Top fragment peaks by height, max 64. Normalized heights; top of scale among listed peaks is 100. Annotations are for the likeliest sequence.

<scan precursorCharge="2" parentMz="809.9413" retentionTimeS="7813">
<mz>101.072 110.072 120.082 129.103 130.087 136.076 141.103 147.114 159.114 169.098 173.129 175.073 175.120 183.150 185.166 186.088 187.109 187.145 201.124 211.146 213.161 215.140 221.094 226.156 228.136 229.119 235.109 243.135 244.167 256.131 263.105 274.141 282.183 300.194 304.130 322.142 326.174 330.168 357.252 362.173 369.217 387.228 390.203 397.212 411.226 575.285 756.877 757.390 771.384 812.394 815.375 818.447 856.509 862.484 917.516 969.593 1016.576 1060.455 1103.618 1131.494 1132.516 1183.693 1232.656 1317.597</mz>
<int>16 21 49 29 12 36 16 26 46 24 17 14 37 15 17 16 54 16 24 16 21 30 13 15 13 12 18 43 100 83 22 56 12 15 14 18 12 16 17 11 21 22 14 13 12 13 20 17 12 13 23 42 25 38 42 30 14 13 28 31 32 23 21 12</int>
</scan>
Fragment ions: 101.072: Imm-Q, 120.082: Imm-F, 129.103: y1-H2O, 130.087: y1-NH3, 147.114: y1, 175.073: b2, 226.156: y2-H2O, 244.167: y2, 256.131: b3-H2O, 274.141: b3, 330.168: int(LES), 357.252: y3, 369.217: b4-H2O, 387.228: b4, 390.203: int(EFL), 818.447: y7, 917.516: y8, 1016.576: y9, 1103.618: y10, 1232.656: y11
Sequence: SSVLESVVGQEFLPK
Certainty: 0.99
PTMs: none
Calculated mass: 1617.8614 Da
Precursor error: +4.1 ppm
Share of listed intensity explained: 40%
Backbone bonds with an ion: 10 of 14
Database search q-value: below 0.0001
Protein match: dynamin GTPase (MGM1, Q5AFB7)
Position in protein: 234-248
Species: Candida albicans
Observed mass: 1617.868 Da
Further peaks fit a co-eluting peptide: SVLSVANMGFFSSDR, charge 2, m/z 808.90; its peaks: 175.120: y1, 187.109: b2, 300.194: b3, 815.375: y7, 1060.455: y9, 1131.494: y10, 1317.597: y12

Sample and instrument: Sample source (organism): Candida albicans. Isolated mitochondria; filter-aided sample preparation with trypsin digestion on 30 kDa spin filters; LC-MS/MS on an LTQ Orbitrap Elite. Sample details: material: isolated mitochondria; extract: FASP trypsin digest. Digested with trypsin. Instrument: LTQ Orbitrap Elite, HCD.